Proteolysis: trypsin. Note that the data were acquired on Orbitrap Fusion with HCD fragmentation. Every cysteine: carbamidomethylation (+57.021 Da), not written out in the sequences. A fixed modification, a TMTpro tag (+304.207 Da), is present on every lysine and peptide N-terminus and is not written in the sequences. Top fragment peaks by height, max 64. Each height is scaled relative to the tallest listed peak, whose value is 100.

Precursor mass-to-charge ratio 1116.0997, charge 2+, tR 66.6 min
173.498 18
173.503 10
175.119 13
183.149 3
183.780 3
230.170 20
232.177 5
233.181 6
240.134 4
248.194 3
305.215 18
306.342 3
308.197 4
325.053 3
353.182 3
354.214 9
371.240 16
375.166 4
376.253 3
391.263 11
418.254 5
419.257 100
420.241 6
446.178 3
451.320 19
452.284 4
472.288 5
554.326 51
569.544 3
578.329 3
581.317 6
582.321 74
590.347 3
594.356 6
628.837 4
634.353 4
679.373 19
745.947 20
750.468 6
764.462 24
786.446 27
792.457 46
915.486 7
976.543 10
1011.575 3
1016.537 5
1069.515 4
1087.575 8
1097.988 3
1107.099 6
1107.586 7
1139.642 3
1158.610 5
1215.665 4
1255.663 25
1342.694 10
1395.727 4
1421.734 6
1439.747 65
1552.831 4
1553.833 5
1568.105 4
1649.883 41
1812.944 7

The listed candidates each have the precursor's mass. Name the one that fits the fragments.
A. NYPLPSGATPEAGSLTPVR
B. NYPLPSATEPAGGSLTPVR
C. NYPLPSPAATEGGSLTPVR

Selected: C, NYPLPSPAATEGGSLTPVR. A count of matched b and y ions gives 14 for A, 15 for B and 20 for C.

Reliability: near certain, 99%
Identified fragments:
mz,ion
175.12,y1
240.13,int. PAA
305.22,cleaved tag
308.20,int. PLP
353.18,int. PSPA
354.21,y3-NH3
371.24,y3
391.26,a1
419.26,b1
472.29,y4
554.33,a2
582.32,b2
679.37,b3
764.46,a4
786.45,y8
792.46,b4
915.49,y9
976.54,b6
1016.54,y10
1087.58,y11
1107.10,parent-H2O²⁺
1107.59,parent-NH3²⁺
1158.61,y12
1215.67,b9
1255.66,y13
1342.69,y14
1421.73,y15-H2O
1439.75,y15
1552.83,y16
1553.83,y16 M+1
1649.88,y17
1812.94,y18